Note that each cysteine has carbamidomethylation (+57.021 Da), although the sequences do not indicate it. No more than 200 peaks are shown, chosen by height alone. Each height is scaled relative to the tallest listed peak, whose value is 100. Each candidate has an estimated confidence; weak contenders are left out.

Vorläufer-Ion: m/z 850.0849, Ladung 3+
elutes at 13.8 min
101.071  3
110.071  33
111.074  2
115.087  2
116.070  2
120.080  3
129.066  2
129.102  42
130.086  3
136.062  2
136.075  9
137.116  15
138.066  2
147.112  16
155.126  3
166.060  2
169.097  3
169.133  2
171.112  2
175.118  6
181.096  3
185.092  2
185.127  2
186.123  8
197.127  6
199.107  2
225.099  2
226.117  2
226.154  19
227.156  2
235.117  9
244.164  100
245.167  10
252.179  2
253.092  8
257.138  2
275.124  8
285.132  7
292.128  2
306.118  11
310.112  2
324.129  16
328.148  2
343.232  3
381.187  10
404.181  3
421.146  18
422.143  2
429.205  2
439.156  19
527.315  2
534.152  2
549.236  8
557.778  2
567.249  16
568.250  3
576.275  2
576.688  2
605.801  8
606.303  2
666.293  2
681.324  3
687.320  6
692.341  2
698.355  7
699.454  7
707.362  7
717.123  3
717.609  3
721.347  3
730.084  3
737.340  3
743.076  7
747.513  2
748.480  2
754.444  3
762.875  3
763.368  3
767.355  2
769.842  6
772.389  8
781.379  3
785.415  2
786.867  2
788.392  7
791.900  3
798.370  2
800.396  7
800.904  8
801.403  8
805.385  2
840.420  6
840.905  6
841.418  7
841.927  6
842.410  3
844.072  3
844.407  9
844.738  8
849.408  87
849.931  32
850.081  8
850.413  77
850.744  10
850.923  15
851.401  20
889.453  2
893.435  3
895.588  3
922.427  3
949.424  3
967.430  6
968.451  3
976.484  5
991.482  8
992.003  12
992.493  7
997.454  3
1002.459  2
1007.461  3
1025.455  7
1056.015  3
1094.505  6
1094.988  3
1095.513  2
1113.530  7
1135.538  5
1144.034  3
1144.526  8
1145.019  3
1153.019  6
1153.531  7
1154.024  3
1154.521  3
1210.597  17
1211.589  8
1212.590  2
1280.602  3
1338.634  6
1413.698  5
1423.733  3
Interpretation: EGHDKPVFN[Deamidated]GAGKPHSSTSSPSVPK [95%]
Mods: deamidation on N9
Formula: C110H170N32O38
Explained intensity: 48%
Backbone bonds with an ion: 14 of 24
From protein: Protein SPT2 homolog (SPTY2D1, Q68D10)
Residues: 302-326
Order not shown by the fragments: E1-H3, P6-V7, F8-N9, G10-A11, G12-K13, S17-S20, P21-S22
Peak labels: 101.071: GA-CO internal, 110.071: Imm-H, 111.074: Imm-H M+1, 120.080: Imm-F, 129.066: GA internal, 129.102: y1-H2O+, 130.086: y1-NH3+, 147.112: y1+, 169.133: PV-CO internal, 185.092: SP internal, 186.123: GK internal, 197.127: PV internal, 225.099: HS internal, 226.154: y2-H2O+, 227.156: y2-H2O+ M+1, 235.117: PH internal, 244.164: y2+, 245.167: y2+ M+1, 253.092: HD internal, 275.124: b5-H2O++, 306.118: b3-H2O+, 310.112: GHD internal, 324.129: b3+, 343.232: y3+, 381.187: HDK internal, 421.146: b4-H2O+, 439.156: b4+, 527.315: y5+, 549.236: b5-H2O+, 567.249: b5+, 568.250: b5+ M+1, 605.801: y12++, 606.303: y12++ M+1, 698.355: y14++, 763.368: b7+, 786.867: b15++, 844.072: prec-H2O+++, 844.407: prec-NH3+++, 844.738: prec-NH3+++ M+1, 850.081: prec+++, 889.453: y9+, 893.435: y18++, 976.484: y10+, 991.482: y20++, 1002.459: b20-H2O++, 1007.461: b9-H2O+, 1025.455: b9+, 1094.505: b22-H2O++, 1094.988: b22-NH3++, 1113.530: y11+, 1144.034: b23-H2O++, 1144.526: b23-NH3++, 1145.019: b23-NH3++ M+1, 1210.597: y12+, 1338.634: b13+

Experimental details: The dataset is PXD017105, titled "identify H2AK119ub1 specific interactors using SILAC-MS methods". Taxon: Homo sapiens. Experimental condition: strain: HEK293T; material: nuclear extract pull-down; extract: mononucleosome pull-down, in-gel digest; bait: H2AK119ub1 mononucleosome and unmodified H2A mononucleosome mixed. Enzymatic digestion was performed using trypsin. The instrument in this experiment was Q Exactive; ions were fragmented by HCD.